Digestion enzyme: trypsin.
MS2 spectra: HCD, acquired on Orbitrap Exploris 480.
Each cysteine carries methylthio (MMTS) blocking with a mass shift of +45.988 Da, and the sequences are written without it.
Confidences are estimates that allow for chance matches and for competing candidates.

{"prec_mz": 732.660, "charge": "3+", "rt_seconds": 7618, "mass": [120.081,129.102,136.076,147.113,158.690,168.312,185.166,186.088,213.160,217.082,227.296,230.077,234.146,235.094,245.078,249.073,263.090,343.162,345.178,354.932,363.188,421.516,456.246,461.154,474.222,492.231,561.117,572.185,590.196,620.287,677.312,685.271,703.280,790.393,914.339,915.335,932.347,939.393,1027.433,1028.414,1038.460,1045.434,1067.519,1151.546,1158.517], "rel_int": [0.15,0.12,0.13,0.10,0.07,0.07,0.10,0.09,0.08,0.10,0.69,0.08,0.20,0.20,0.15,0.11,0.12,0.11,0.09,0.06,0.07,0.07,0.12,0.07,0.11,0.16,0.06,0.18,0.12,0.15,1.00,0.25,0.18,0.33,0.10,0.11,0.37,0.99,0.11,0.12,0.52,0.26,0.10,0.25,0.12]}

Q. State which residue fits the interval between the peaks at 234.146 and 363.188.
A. The gap comes to 129.042. The residue that fits is glutamate (E), residue mass 129.043.

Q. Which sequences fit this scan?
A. ESEDELNDLLVCLGQEESK
Reliability: 0.99
Alternative assignments: none

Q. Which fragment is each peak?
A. y1-H2O at 129.102, y1 at 147.113, int. LV-CO at 185.166, int. GQ at 186.088, int. LV at 213.160, b2 at 217.082, int. ND at 230.077, y2 at 234.146, int. CL-CO at 235.094, int. ED at 245.078, int. VC at 249.073, int. CL at 263.090, int. LND at 343.162, y3-H2O at 345.178, y3 at 363.188, int. LNDL at 456.246, b4 at 461.154, y4-H2O at 474.222, y4 at 492.231, b5-H2O at 572.185, b5 at 590.196, y5 at 620.287, y6 at 677.312, b6-H2O at 685.271, b6 at 703.280, y7 at 790.393, b8-H2O at 914.339, b8 at 932.347, y8 at 939.393, b9-H2O at 1027.433, b9-NH3 at 1028.414, y9 at 1038.460, b9 at 1045.434, y10 at 1151.546, b10 at 1158.517